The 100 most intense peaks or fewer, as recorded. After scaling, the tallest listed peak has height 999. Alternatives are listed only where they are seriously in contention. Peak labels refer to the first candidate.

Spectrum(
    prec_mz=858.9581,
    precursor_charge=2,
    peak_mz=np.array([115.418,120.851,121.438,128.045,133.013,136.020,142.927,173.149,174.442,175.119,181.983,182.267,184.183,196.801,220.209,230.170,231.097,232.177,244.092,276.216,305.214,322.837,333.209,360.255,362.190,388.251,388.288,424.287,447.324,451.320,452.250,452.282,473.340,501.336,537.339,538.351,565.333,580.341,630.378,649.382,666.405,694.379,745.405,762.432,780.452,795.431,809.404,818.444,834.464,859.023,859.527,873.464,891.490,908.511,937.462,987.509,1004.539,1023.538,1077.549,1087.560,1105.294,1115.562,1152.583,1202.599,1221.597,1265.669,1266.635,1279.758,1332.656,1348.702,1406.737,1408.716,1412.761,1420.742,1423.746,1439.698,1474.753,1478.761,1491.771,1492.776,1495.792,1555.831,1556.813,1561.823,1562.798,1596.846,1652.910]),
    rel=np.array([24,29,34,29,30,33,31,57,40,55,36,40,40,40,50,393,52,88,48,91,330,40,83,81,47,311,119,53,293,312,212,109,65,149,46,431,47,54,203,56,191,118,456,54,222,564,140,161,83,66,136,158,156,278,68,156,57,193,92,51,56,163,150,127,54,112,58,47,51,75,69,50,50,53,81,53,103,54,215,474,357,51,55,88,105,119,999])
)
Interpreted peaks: {"451.320": "y1", "538.351": "y2", "666.405": "y3", "780.452": "y4", "908.511": "y5", "1023.538": "y6", "1152.583": "y7", "1265.669": "y8", "452.250": "b1", "565.333": "b2", "694.379": "b3", "809.404": "b4", "937.462": "b5", "649.382": "y3-NH3", "891.490": "y5-NH3", "501.336": "b2-CH4SO", "630.378": "b3-CH4SO", "745.405": "b4-CH4SO", "873.464": "b5-CH4SO", "987.509": "b6-CH4SO", "1115.562": "b7-CH4SO", "1202.599": "b8-CH4SO", "537.339": "a2", "305.214": "tag ion"}
Possible peptides: {"[TMTpro]-M[Oxidation]IEDQNQSK[TMTpro]": "99%"}
Theoretical neutral mass: 1715.9009 Da; Measured neutral mass: 1715.902 Da; Residues whose order the peaks leave open: none

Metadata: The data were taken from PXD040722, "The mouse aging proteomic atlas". The material is from Mus musculus. The sample: strain: C57BL/6J; genotype: wild type; mixed in run: ages 6, 15, 24 and 30 months. The peptides come from proteins digested with trypsin. Data acquired on Orbitrap Fusion Lumos.